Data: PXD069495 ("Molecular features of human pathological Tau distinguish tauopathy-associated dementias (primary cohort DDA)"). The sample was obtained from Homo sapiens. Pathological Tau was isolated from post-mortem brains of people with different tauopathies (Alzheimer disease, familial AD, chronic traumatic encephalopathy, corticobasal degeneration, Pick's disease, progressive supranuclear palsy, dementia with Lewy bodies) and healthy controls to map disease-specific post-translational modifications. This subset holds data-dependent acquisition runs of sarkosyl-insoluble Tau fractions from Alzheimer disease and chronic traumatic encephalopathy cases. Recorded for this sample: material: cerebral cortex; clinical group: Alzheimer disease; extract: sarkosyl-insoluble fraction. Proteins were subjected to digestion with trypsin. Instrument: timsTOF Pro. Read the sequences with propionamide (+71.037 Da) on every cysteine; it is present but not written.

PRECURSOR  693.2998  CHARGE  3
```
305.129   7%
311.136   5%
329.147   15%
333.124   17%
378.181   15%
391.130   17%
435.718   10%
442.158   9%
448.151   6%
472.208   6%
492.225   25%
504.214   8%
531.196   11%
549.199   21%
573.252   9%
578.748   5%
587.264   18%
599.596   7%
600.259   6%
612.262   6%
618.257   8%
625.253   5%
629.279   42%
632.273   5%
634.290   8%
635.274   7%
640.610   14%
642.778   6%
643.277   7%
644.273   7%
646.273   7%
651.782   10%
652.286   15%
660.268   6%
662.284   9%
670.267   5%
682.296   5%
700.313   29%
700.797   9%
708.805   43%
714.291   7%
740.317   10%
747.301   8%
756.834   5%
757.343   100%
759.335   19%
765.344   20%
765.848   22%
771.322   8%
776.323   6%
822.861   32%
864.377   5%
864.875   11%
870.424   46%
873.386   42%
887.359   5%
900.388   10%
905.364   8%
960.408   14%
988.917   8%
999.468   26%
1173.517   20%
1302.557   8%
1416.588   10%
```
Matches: {"TGCTDINECEIGAHNCGK": "very strong, 99%"}
Mods: only the fixed ones
Molecular formula: C81H132N26O32S3
Error: +5.4 ppm
Explained intensity: 81%
From protein: Fibrillin-1 (FBN1, P35555)
Residues: 1318-1335
Species: Homo sapiens
Precursor neutral mass: 2076.878 Da
What each peak is:
305.129	a3
333.124	b3
378.181	y3
391.130	internal CTD
435.718	y8++
448.151	internal GCTD
472.208	internal DINE
492.225	y4
504.214	internal CTDI
549.199	b5
578.748	y10-NH3++
587.264	y10++
612.262	y5-NH3
629.279	y5
634.290	a6
640.610	y16+++
642.778	y11-H2O++
643.277	y11-NH3++
644.273	b6-H2O
651.782	y11++
652.286	y11++ isotope
662.284	b6
700.313	y6
708.805	y12++
740.317	y7-NH3
756.834	y13-NH3++
757.343	y7
765.344	y13++
765.848	y13++ isotope
776.323	b7
822.861	y14++
864.377	y15-H2O++
864.875	y15-NH3++
870.424	y8
873.386	y15++
887.359	b8-H2O
905.364	b8
960.408	y16++
988.917	y17++
999.468	y9
1173.517	y10
1302.557	y11
1416.588	y12